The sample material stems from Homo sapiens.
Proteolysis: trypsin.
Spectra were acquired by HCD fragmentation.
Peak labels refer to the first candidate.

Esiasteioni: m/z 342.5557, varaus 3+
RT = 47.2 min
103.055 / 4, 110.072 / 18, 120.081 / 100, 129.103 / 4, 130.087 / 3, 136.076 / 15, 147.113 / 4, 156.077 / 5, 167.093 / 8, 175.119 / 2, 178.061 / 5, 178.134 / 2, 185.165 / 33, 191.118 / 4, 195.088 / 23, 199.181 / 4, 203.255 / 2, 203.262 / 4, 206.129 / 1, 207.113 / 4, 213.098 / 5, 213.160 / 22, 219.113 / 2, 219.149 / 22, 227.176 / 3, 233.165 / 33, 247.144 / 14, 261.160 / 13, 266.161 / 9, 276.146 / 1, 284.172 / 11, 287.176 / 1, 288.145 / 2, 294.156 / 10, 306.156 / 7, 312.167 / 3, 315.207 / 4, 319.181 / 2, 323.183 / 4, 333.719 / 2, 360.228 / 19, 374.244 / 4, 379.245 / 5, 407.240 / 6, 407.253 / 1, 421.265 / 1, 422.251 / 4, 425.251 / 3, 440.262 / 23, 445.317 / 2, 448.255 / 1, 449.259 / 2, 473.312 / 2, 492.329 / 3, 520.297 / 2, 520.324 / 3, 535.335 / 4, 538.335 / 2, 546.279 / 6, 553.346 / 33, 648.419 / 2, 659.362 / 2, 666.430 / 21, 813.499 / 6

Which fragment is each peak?
147.113 -> y1; 284.172 -> y2; 440.262 -> y4; 553.346 -> y5; 666.430 -> y6; 333.719 -> y6++; 813.499 -> y7; 407.253 -> y7++; 213.160 -> b2; 360.228 -> b3; 473.312 -> b4; 129.103 -> y1-H2O; 130.087 -> y1-NH3; 266.161 -> y2-H2O; 323.183 -> y3-H2O; 422.251 -> y4-H2O; 185.165 -> a2; 445.317 -> a4; 167.093 -> int GH-CO; 195.088 -> int GH; 199.181 -> int LL-CO; 219.149 -> int VF-CO; 227.176 -> int LL; 233.165 -> int FL-CO; 247.144 -> int VF; 261.160 -> int FL; 294.156 -> int VGH; 374.244 -> int FLL; 407.240 -> int LVGH; 110.072 -> H immonium; 120.081 -> F immonium

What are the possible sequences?
IVFLLVGHK, probability 0.85; VIFLLVGHK, probability 0.05
Different peptides fit this precursor.

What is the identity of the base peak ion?
The peak at m/z 120.081 is F immonium: the immonium ion of phenylalanine.

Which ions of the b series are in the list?
b2, b3 and b4.

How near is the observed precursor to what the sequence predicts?
m/z calculated: 342.5551. Resulting error: +1.9 ppm.

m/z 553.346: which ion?
m/z 553.346 represents y5, namely the last 5 residues (LVGHK), charge 1+.